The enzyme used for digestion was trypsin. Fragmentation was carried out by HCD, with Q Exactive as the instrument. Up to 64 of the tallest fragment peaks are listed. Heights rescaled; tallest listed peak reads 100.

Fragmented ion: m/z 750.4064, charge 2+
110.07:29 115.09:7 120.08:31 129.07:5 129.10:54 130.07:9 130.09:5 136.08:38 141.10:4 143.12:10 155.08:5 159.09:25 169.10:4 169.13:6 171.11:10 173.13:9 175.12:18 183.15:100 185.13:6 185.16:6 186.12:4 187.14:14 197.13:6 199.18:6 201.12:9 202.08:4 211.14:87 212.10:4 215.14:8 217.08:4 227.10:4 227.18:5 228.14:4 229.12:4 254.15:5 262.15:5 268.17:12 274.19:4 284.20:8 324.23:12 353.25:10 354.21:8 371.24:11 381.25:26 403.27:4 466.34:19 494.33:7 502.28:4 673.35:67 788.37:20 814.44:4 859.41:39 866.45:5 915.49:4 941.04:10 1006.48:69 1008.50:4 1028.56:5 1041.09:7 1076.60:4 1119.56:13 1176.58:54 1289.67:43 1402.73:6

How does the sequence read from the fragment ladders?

The precursor's neutral mass is 1498.798 Da, given m/z 750.4064 and charge 2+.

y ions read from the C-terminal end; the starting point is water plus a proton (19.018):
y1 175.12: +156.10 = R
y2 274.19: +99.07 = V
y3 371.24: +97.05 = P
y4 502.28: +131.04 = M
y6 673.35: +171.07 = tentatively G + N, order unknown
y7 788.37: +115.02 = D
y8 859.41: +71.04 = A
y9 1006.48: +147.07 = F
y10 1119.56: +113.08 = L/I
y11 1176.58: +57.02 = G
y12 1289.67: +113.09 = L/I
Spacing between the final y ion and MH+: 210.14 = tentatively L/I + P, order unknown

The b series goes from the N-terminus, and its starting value is a proton (1.007):
b2 211.14: +210.13 = tentatively L/I + P, order unknown
b3 324.23: +113.09 = L/I
b4 381.25: +57.02 = G
b5 494.33: +113.08 = L/I

What the steps support is (210.13 Da)LGLFAD(171.07 Da)MPVR; they leave the rest open. Any L could be I.

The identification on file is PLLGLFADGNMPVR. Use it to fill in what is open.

The gap of 210.13 is PL, calculated 210.137.
The gap of 171.07 is GN, calculated 171.064.
Calculated mass 1498.797 Da; observed 1498.798 Da.

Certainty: 99%
What each peak is: {"175.12": "y1+", "274.19": "y2+", "371.24": "y3+", "502.28": "y4+", "673.35": "y6+", "788.37": "y7+", "859.41": "y8+", "1006.48": "y9+", "1119.56": "y10+", "1176.58": "y11+", "1289.67": "y12+", "211.14": "b2+", "324.23": "b3+", "381.25": "b4+", "494.33": "b5+", "354.21": "y3-NH3+", "183.15": "a2+", "353.25": "a4+", "466.34": "a5+", "143.12": "internal LG-CO", "169.13": "internal PV-CO", "171.11": "internal LG", "197.13": "internal PV", "199.18": "internal LL-CO", "227.18": "internal LL", "284.20": "internal LLG", "120.08": "Imm-F"}